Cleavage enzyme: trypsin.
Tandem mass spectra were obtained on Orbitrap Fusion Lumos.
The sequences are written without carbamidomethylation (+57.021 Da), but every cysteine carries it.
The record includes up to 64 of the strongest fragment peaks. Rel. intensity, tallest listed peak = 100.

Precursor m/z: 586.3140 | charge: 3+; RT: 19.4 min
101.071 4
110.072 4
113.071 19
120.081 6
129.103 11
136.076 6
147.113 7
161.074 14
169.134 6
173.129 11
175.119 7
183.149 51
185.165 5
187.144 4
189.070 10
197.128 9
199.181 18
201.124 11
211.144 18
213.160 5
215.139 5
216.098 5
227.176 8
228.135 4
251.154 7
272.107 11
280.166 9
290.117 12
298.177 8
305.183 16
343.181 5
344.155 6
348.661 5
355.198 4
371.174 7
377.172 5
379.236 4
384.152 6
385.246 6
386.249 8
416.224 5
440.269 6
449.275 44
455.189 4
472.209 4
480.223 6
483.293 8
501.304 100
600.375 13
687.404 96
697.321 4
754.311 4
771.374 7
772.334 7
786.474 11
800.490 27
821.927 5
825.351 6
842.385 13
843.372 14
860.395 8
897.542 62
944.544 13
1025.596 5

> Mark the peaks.
y1: 147.113
y3: 305.183
y5: 501.304
y5++: 251.154
y6: 600.375
y7: 687.404
y8: 800.490
y9: 897.542
y9++: 449.275
y11: 1025.596
b2: 189.070
b3: 290.117
b9: 860.395
y1-H2O: 129.103
y5-H2O: 483.293
y9-H2O++: 440.269
b3-H2O: 272.107
b4-H2O: 371.174
b8-NH3: 772.334
b9-H2O: 842.385
b9-NH3: 843.372
a2: 161.074
internal-VP-CO: 169.134
internal-TV-CO: 173.129
internal-PI-CO: 183.149
internal-VP: 197.128
internal-TV: 201.124
internal-PI: 211.144
internal-NT: 216.098
internal-VQ: 228.135
internal-PIS-H2O: 280.166
internal-PIS: 298.177
internal-QNT: 344.155
internal-PVGT: 355.198
imm. Q: 101.071

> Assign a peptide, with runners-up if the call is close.
1. GMTVQNTGAPISVPVGTK (firm, 99%)

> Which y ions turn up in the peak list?
y1, y3, y5, y6, y7, y8, y9 and y11.

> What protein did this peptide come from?
ATP synthase subunit beta (atpD, Q9KNH5), residues 66 to 83.

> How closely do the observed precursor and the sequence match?
+0.7 ppm, based on a calculated m/z of 586.3136.